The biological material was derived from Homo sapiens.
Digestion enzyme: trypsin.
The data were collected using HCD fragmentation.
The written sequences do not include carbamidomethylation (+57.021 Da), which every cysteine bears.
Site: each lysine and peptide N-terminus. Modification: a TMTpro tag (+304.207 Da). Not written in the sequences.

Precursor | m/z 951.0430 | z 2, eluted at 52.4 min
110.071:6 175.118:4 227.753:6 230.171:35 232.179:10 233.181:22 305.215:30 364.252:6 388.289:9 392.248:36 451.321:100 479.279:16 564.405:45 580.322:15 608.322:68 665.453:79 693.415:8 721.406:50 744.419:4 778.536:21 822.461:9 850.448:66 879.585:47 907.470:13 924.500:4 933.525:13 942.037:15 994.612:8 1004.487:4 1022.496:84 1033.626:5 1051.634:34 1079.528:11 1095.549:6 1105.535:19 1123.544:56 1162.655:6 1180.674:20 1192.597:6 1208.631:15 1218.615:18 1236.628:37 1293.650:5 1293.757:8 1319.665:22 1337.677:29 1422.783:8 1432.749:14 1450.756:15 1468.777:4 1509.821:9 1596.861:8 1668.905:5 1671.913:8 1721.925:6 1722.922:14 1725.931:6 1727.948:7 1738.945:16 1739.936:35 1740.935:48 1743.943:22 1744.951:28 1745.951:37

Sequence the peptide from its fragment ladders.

For precursor m/z 951.0430 and charge 2+: neutral mass 1900.071 Da.

y-ion series, C-terminus onward, starting at 19.018 (water plus a proton):
y1 451.321: +432.303 = K(+304.21)
y2 564.405: +113.084 = L/I
y3 665.453: +101.048 = T
y4 778.536: +113.083 = L/I
y5 879.585: +101.049 = T
y6 994.612: +115.027 = D
y7 1051.634: +57.022 = G
y8 1180.674: +129.040 = E
y9 1293.757: +113.083 = L/I
y11 1509.821: +216.064 = possibly D + T, or E + S
Step from the final y ion to the whole peptide (MH+): 391.26 = S with the terminal +304.21

From the N-terminus, the b series, with one proton (1.007) as its origin:
b1 392.248: +391.241 = S with the terminal +304.21
b2 479.279: +87.031 = S
b3 608.322: +129.043 = E
b4 721.406: +113.084 = L/I
b5 850.448: +129.042 = E
b6 907.470: +57.022 = G
b7 1022.496: +115.026 = D
b8 1123.544: +101.048 = T
b9 1236.628: +113.084 = L/I
b10 1337.677: +101.049 = T
b11 1450.756: +113.079 = L/I
The gap from the last b ion to the whole peptide (MH+, less water) is 432.31, which corresponds to K(+304.21)

Record: peptide SSELEGDTITLK, matched; mass 1900.065 Da, calculated. Note that the steps do not separate L from I.

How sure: confident, 99%
Ion assignments: 451.321 y1, 564.405 y2, 665.453 y3, 778.536 y4, 879.585 y5, 994.612 y6, 1051.634 y7, 1180.674 y8, 1293.757 y9, 1509.821 y11, 392.248 b1, 479.279 b2, 608.322 b3, 721.406 b4, 850.448 b5, 907.470 b6, 1022.496 b7, 1123.544 b8, 1236.628 b9, 1337.677 b10, 1450.756 b11, 1033.626 y7-H2O, 1162.655 y8-H2O, 1004.487 b7-H2O, 1105.535 b8-H2O, 1218.615 b9-H2O, 1319.665 b10-H2O, 1432.749 b11-H2O, 364.252 a1, 580.322 a3, 693.415 a4, 1095.549 a8, 1208.631 a9, 942.037 precursor-H2O++, 305.215 cleaved tag